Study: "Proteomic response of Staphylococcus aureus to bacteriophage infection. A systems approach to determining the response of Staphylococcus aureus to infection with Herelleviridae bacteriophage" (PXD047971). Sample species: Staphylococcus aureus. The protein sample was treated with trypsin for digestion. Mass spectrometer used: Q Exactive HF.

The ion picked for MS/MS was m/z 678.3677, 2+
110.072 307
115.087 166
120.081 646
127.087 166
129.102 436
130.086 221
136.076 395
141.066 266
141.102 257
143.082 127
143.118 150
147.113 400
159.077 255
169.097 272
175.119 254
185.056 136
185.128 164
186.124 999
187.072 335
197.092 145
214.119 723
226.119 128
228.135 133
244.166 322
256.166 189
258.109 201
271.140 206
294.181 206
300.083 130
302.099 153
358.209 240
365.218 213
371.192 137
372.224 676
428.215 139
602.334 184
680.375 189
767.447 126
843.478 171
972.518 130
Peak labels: 129.102 is y1-H2O; 130.086 is y1-NH3; 147.113 is y1; 186.124 is a2; 197.092 is b2-NH3; 214.119 is b2; 244.166 is y2; 256.166 is internal AAI; 258.109 is internal DAA; 271.140 is b3; 358.209 is y3; 371.192 is internal IDAA; 602.334 is y5; 972.518 is y9
Assignment: NVGIDAAILMNPK
Estimated confidence: 0.99
Modifications: none | Molecular formula: C59H102N16O18S | Calculated mass: 1354.7279 Da | Intensity explained: 42% | Bonds covered: 7 of 12 | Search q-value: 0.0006 | Protein: Glycine--tRNA ligase (glyQS, P67034) | Location: 60-72 | Taxon: Staphylococcus aureus